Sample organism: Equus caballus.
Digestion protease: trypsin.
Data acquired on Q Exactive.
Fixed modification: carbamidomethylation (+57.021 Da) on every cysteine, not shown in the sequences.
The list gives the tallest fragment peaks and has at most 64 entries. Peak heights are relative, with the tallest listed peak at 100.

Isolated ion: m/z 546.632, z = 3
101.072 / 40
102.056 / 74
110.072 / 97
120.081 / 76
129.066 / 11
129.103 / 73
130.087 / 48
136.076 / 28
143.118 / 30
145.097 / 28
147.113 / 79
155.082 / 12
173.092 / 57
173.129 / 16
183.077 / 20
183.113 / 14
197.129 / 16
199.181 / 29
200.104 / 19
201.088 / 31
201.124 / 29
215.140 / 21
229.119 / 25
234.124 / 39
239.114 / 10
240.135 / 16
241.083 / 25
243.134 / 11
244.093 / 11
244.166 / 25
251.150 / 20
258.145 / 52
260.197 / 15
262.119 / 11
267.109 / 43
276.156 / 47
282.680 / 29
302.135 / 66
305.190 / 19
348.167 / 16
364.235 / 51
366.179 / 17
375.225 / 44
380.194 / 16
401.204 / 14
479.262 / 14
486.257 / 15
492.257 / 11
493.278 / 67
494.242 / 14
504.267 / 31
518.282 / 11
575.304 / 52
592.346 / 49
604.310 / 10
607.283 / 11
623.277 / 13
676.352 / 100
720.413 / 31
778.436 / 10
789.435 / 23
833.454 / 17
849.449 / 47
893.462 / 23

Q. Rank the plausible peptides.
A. LLHEVQELTAEVEK - 0.98

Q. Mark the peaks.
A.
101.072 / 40 Imm-Q
102.056 / 74 Imm-E
110.072 / 97 Imm-H
120.081 / 76 n/a
129.066 / 11 n/a
129.103 / 73 y1-H2O
130.087 / 48 y1-NH3
136.076 / 28 n/a
143.118 / 30 n/a
145.097 / 28 int TA-CO
147.113 / 79 y1
155.082 / 12 int TA-H2O
173.092 / 57 int TA
173.129 / 16 n/a
183.077 / 20 int AE-H2O
183.113 / 14 n/a
197.129 / 16 int LT-H2O
199.181 / 29 a2
200.104 / 19 n/a
201.088 / 31 int AE
201.124 / 29 int EV-CO
215.140 / 21 int LT
229.119 / 25 int EV
234.124 / 39 n/a
239.114 / 10 int HE-CO
240.135 / 16 n/a
241.083 / 25 n/a
243.134 / 11 int EL
244.093 / 11 n/a
244.166 / 25 n/a
251.150 / 20 int LH
258.145 / 52 y2-H2O
260.197 / 15 n/a
262.119 / 11 n/a
267.109 / 43 int HE
276.156 / 47 y2
282.680 / 29 n/a
302.135 / 66 int TAE
305.190 / 19 n/a
348.167 / 16 int HEV-H2O
364.235 / 51 b3
366.179 / 17 int HEV
375.225 / 44 y3
380.194 / 16 int LHE
401.204 / 14 int TAEV
479.262 / 14 int LHEV
486.257 / 15 y4-H2O
492.257 / 11 n/a
493.278 / 67 b4
494.242 / 14 n/a
504.267 / 31 y4
518.282 / 11 n/a
575.304 / 52 y5
592.346 / 49 b5
604.310 / 10 n/a
607.283 / 11 n/a
623.277 / 13 n/a
676.352 / 100 y6
720.413 / 31 n/a
778.436 / 10 n/a
789.435 / 23 y7
833.454 / 17 n/a
849.449 / 47 b7
893.462 / 23 n/a